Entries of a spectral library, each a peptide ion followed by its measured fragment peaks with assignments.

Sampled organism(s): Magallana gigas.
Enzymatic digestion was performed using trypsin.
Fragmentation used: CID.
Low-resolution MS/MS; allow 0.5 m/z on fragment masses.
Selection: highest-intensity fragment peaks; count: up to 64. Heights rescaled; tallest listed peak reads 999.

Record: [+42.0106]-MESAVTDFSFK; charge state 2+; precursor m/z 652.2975
-----
242.16 : 79
290.25 : 52
294.24 : 71 "y2"
372.19 : 103 "b3-H2O"
381.29 : 111 "y3"
442.28 : 88
443.21 : 382 "b4-H2O"
461.17 : 288 "b4"
476.27 : 284
477.26 : 130
513.27 : 58
528.20 : 109 "y4"
556.69 : 80
559.43 : 86
560.22 : 412 "b5"
565.69 : 122
568.21 : 55
576.56 : 56
578.44 : 65
589.36 : 242
590.25 : 143
595.47 : 246
600.16 : 81
616.35 : 87
625.50 : 91
633.50 : 90
634.30 : 198
635.33 : 90
640.34 : 133
642.66 : 377
643.31 : 982
661.30 : 97 "b6"
702.36 : 85
703.44 : 86
713.44 : 91
714.40 : 66
744.37 : 671 "y6"
776.27 : 58 "b7"
789.45 : 198
790.45 : 168
808.13 : 53
826.43 : 110 "y7-NH3"
827.49 : 102
843.40 : 999 "y7"
860.43 : 226
861.46 : 234
862.49 : 71
863.65 : 56
864.38 : 52
892.67 : 158
914.46 : 89 "y8"
923.44 : 144 "b8"
991.46 : 90
992.45 : 160 "b9-H2O"
993.44 : 52 "b9-H2O 13C"
1001.49 : 131 "y9"
1010.34 : 214 "b9"
1060.47 : 181
1061.46 : 335
1062.46 : 132
1117.48 : 114
1118.49 : 207
1119.47 : 94
1139.40 : 79 "b10-H2O"
-----
ID confidence: confident

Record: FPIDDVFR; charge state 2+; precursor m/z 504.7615
-----
175.15 : 21 "y1"
217.20 : 83 "a2"
245.19 : 95 "b2"
251.17 : 53
279.22 : 50
281.14 : 23
283.17 : 22
322.19 : 25 "y2"
345.33 : 49
357.33 : 27
358.34 : 46 "b3"
366.27 : 25
382.89 : 44
391.40 : 28
392.28 : 21
414.04 : 21
418.31 : 22
421.35 : 61 "y3"
422.44 : 26
431.45 : 999 "y7++"
432.33 : 33
440.39 : 56
441.34 : 32
456.55 : 30
458.36 : 41
459.34 : 25
460.33 : 27
468.51 : 20
469.45 : 22
473.11 : 45
476.26 : 26
477.45 : 42
481.48 : 23
486.26 : 102
487.27 : 110
488.31 : 45
489.24 : 49
490.16 : 32
492.62 : 65
493.58 : 24
495.48 : 123
496.32 : 234
536.31 : 79 "y4"
537.22 : 29 "y4 13C"
588.31 : 62 "b5"
589.39 : 24 "b5 13C"
595.36 : 21
606.51 : 21
615.04 : 25
618.32 : 21
619.10 : 21
644.46 : 40
649.01 : 39
651.35 : 277 "y5"
652.34 : 83 "y5 13C"
670.74 : 61
671.53 : 44
687.43 : 33 "b6"
731.49 : 195
764.47 : 362 "y6"
765.46 : 127 "y6 13C"
861.48 : 76 "y7"
862.45 : 28 "y7 13C"
878.51 : 35
-----
ID confidence: confident

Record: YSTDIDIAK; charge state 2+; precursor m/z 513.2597
-----
178.01 : 23
223.09 : 55 "a2"
233.09 : 21 "b2-H2O"
251.13 : 101 "b2"
331.33 : 11
334.19 : 19
379.35 : 364 "y7-H2O++"
388.52 : 19
416.24 : 22
446.23 : 35 "y4"
467.25 : 17
490.85 : 16
492.57 : 11
495.36 : 999
496.19 : 35
500.92 : 20
504.32 : 282 "parent-H2O++"
505.30 : 11
531.31 : 20
540.45 : 13
559.34 : 43 "y5"
560.27 : 12 "y5 13C"
580.20 : 14
606.54 : 10
624.27 : 75
642.28 : 18
674.38 : 78 "y6"
675.41 : 19 "y6 13C"
677.19 : 13
695.33 : 12 "b6"
757.43 : 26 "y7-H2O"
775.41 : 314 "y7"
776.43 : 142 "y7 13C"
826.44 : 11
862.41 : 56 "y8"
863.38 : 20 "y8 13C"
-----
ID confidence: confident